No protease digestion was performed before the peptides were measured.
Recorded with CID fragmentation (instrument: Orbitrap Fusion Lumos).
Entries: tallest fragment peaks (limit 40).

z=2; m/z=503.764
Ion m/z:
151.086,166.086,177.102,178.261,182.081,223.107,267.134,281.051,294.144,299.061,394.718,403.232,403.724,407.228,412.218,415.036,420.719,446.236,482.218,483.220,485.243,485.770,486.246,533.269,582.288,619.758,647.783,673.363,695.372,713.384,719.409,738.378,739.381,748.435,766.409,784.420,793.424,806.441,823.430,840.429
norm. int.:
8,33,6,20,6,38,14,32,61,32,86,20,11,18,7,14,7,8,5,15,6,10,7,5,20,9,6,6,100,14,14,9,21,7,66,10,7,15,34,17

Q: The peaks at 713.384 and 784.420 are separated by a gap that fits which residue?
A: The residue matching the gap of 71.036 is alanine (A), residue mass 71.037.

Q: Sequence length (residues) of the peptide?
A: The peptide has 9 residues.

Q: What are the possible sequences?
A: EENKVIAGF
Certainty: secure, 99%
Also possible: n/a

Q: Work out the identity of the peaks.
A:
695.372,b6-H2O
766.409,b7-H2O
294.144,y3
223.107,y2
823.430,b8-H2O
166.086,y1
582.288,b5-H2O
407.228,y4
483.220,b4-H2O
713.384,b6
784.420,b7
748.435,y7
412.218,b8-H2O++

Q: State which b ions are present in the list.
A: b6 and b7.

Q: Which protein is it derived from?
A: Synaptic vesicle membrane protein VAT-1 homolog-like (VAT1L, Q9HCJ6), residues 308 to 316.